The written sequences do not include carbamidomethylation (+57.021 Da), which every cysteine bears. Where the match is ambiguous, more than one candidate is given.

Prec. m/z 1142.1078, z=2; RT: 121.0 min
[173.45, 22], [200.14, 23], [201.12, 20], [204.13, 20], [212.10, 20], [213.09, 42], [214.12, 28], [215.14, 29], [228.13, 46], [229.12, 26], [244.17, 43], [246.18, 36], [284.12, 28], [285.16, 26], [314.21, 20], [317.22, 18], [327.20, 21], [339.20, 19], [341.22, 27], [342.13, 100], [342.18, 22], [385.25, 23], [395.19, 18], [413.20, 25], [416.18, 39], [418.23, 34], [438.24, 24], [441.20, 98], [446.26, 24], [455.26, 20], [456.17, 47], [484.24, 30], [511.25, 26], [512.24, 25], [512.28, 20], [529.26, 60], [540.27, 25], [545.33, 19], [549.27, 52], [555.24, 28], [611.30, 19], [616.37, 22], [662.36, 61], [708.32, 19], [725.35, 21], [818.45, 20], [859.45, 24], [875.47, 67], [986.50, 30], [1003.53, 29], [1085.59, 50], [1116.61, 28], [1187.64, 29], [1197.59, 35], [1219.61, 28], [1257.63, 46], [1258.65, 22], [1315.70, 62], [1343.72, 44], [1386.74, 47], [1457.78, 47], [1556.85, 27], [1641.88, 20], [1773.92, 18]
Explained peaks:
y2	204.13
y3	317.22
y4	446.26
y5	545.33
y6	616.37
y8	859.45
y13	1343.72
y16	1641.88
b4	416.18
b5	529.26
b3-H2O	284.12
b5-H2O	511.25
b5-NH3	512.24
First choice: DSVNLIAQVGSINLNEAVELGK, 90%
PTMs: none
Theoretical neutral mass: 2282.2118 Da
Precursor mass error: -4.7 ppm
Cleavages seen: 10 of 21
Observed mass: 2282.201 Da
Residues the ladder does not order: D1-N4, A7-V9, G10-L14, N15-E16, G21-K22

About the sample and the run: The sample was prepared from Fusobacterium nucleatum subsp. nucleatum ATCC 23726. Conditions of this sample: strain: ATCC 23726; material: cells; genome: NZ_CP028109.1. Digest: trypsin. The mass spectrometer used was Orbitrap Fusion, with HCD as the fragmentation method.